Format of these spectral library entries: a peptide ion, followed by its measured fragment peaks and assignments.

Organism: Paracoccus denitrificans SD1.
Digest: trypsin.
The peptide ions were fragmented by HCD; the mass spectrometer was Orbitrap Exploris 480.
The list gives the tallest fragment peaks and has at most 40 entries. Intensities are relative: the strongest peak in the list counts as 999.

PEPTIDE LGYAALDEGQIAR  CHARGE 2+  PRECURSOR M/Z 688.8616
120.081: 160
129.103: 119
136.076: 999 Imm-Y
171.113: 95 b2+
175.119: 274 y1+
185.129: 85 int. AL
187.144: 75
199.072: 67
201.124: 89 int. LD-CO
207.113: 73 int. YA-CO
215.139: 74
219.113: 69
229.118: 95 int. LD
235.107: 136 int. YA
246.156: 77 y2+
268.092: 99
286.103: 165
292.129: 186 int. GYA
313.186: 77 int. QIA
334.176: 282 b3+
360.191: 71
363.166: 164 int. GYAA
377.217: 88 a4+
405.214: 89 b4+
431.230: 90
448.253: 127 a5+
476.251: 110 b5+
544.318: 235 y5+
673.364: 313 y6+
679.336: 79
679.844: 117
715.409: 101
788.389: 617 y7+
844.444: 89
876.428: 77
901.474: 625 y8+
972.511: 650 y9+
973.499: 530
1043.547: 420 y10+
1263.625: 72 y12+
Certainty: confident, 99%

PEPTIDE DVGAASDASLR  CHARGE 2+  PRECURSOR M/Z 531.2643
84.045: 36
84.081: 36
86.097: 158 Imm-L/I
88.040: 47 a1+
101.072: 79 int. GA-CO
102.055: 36
110.072: 40
120.081: 51
127.087: 44
129.066: 62 int. GA
129.103: 42
130.086: 23
136.076: 63
142.086: 37
155.082: 38
169.098: 46
173.093: 25
175.119: 117 y1+
177.102: 56
187.108: 999 a2+
200.103: 37 int. GAA
201.087: 37
201.123: 46 int. SL
205.098: 34
215.103: 294 b2+
256.129: 29
272.124: 276 b3+
343.162: 52 b4+
375.236: 24 y3+
446.271: 151 y4+
522.257: 25 precursor-H2O++
561.301: 72 y5+
648.331: 201 y6+
657.332: 28
706.345: 29
719.367: 326 y7+
790.403: 75 y8+
830.403: 30 y9-NH3+
847.426: 580 y9+
857.406: 35
Certainty: confident, 99%

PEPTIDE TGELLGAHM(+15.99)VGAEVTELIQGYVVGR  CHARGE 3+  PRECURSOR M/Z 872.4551
201.123: 56 int. VT
231.097: 127 int. TE
232.140: 283 y2+
243.134: 65 int. EL
288.119: 148 b3+
312.155: 70
331.209: 181 y3+
344.180: 107 int. TEL
401.203: 149 b4+
430.278: 183 y4+
514.289: 101 b5+
577.285: 63 b12++
593.341: 161 y5+
641.808: 349 b13++
650.362: 963 y6+
691.341: 122 b14++
732.861: 190 b15-H2O++
733.360: 224 b15-H2O++ iso1
741.865: 172 b15++
761.395: 166 b8-H2O+
769.331: 82
778.419: 999 y7+
797.381: 177 b16-H2O++
806.389: 93 b16++
806.891: 127 b16++ iso1
862.931: 59 b17++
863.437: 88 b17++ iso1
891.505: 678 y8+
926.436: 60 b9+
951.439: 76
1004.589: 293 y9+
1025.504: 167 b10+
1047.554: 68
1133.632: 212 y10+
1153.566: 157 b12+
1218.614: 57 b13-CH4SO+
1234.676: 284 y11+
1282.612: 228 b13+
1381.678: 132 b14+
1611.783: 85
Certainty: confident, 98%

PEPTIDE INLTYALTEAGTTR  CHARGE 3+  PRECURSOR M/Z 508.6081
110.072: 236
120.081: 178
129.102: 92
136.076: 235 Imm-Y
147.113: 83
159.092: 72
169.134: 149
175.119: 288 y1+
183.113: 132
187.145: 72 int. LT-CO
197.128: 190 int. LT-H2O
200.140: 158 a2+
203.102: 89 int. TT
211.108: 89 b2-NH3+
213.087: 68 int. TE-H2O
215.139: 79 int. LT
228.134: 655 b2+
231.098: 182 int. TE
244.165: 75
245.131: 82
276.166: 72 y2+
341.218: 151 b3+
360.188: 67 y3-NH3+
434.235: 781 y4+
499.308: 248
505.273: 999 y5+
513.313: 69
577.315: 197
634.318: 537 y6+
648.385: 68
658.351: 72 b6-H2O+
659.343: 186 b6-NH3+
676.373: 327 b6+
692.333: 80
735.365: 532 y7+
786.510: 71
789.447: 86 b7+
901.475: 73 y9-H2O+
919.477: 71 y9+
1082.550: 70 y10+
Certainty: confident, 99%

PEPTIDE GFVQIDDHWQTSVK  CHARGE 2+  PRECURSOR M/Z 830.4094
120.081: 182 Imm-F
129.102: 231 y1-H2O+
130.086: 200 y1-NH3+
147.113: 436 y1+
177.102: 500 a2+
205.097: 999 b2+
214.154: 86
228.134: 556 int. VQ
235.075: 132
246.180: 192 y2+
259.144: 163
304.165: 618 b3+
321.192: 164
333.214: 218 y3+
432.223: 281 b4+
434.260: 296 y4+
545.301: 130
562.320: 203 y5+
614.800: 206 y10++
669.825: 265 y11-H2O++
670.319: 497 y11-NH3++
678.830: 250 y11++
710.843: 96
728.363: 345 y12++
748.396: 345 y6+
795.335: 92
804.860: 191
805.361: 218
821.899: 202 precursor-NH3++
885.454: 310 y7+
912.419: 133 b8+
1000.485: 265 y8+
1097.503: 86 y9-H2O+
1098.504: 193 b9+
1115.511: 840 y9+
1226.557: 131 b10+
1228.595: 747 y10+
1338.637: 94 y11-H2O+
1339.635: 272 y11-NH3+
1356.654: 344 y11+
Certainty: confident, 99%